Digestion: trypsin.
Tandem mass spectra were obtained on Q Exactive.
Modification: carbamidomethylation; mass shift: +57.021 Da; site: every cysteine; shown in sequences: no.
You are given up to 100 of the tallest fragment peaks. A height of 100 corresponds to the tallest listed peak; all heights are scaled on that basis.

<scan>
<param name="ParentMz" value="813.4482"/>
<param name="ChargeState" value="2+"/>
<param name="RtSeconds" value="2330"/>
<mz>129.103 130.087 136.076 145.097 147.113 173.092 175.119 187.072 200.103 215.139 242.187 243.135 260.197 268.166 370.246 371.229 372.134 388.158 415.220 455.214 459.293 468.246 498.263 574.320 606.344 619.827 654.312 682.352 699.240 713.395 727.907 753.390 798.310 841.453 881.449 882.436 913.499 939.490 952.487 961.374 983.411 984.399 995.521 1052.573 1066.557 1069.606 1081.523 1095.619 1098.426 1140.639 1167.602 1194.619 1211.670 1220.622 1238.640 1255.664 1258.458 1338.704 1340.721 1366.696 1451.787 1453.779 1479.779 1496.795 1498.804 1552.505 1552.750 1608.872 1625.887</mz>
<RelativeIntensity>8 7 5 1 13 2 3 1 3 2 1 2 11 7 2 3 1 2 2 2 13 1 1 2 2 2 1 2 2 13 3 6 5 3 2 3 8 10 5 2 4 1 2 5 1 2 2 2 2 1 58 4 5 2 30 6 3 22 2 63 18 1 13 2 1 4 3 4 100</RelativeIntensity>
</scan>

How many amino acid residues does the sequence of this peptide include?
Its length is 15 residues.

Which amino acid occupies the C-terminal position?
Lysine, symbol K.

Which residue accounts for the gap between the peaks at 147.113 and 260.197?
The gap comes to 113.084. The residue that fits is leucine or isoleucine (L/I), residue mass 113.084.

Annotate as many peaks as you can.
y1 +K 147.113 | y2 +I 260.197 | y4 +AQ 459.293 | y5 +D 574.320 | y8 +PEI 913.499 | y9 +R 1069.606 | y10 +A 1140.639 | y11 +A 1211.670 | y11^2+ 606.344 | y12 +E 1340.721 | b2 +AT 173.092 | b4 +LE 415.220 | b7 +AAR 713.395 | b9 +PE 939.490 | b10 +I 1052.573 | b11 +D 1167.602 | b12 +A 1238.640 | b12^2+ 619.827 | b13 +Q 1366.696 | b14 +I 1479.779 | y1-H2O 129.103 | y1-NH3 130.087 | y2-H2O 242.187 | y3-H2O 370.246 | y3-NH3 371.229 | b3-H2O 268.166 | b5-H2O 468.246 | b12-H2O 1220.622 | a2 145.097 | a13 1338.704 | a14 1451.787 | prec 1625.887 | internal DA 187.072 | internal AQ 200.103 | internal TL 215.139 | internal LE 243.135 | internal PEID 455.214 | internal PEIDAQ 654.312

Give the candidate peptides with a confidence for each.
ATLEAARPEIDAQIK (99%)

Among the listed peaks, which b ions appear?
b2, b4, b7, b9, b10, b11, b12, b13 and b14.

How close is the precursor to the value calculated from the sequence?
Calc. m/z 813.4465, error +2.1 ppm.

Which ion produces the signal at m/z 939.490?
m/z 939.490 is due to b9, that is, the first 9 residues (ATLEAARPE), charge 1+.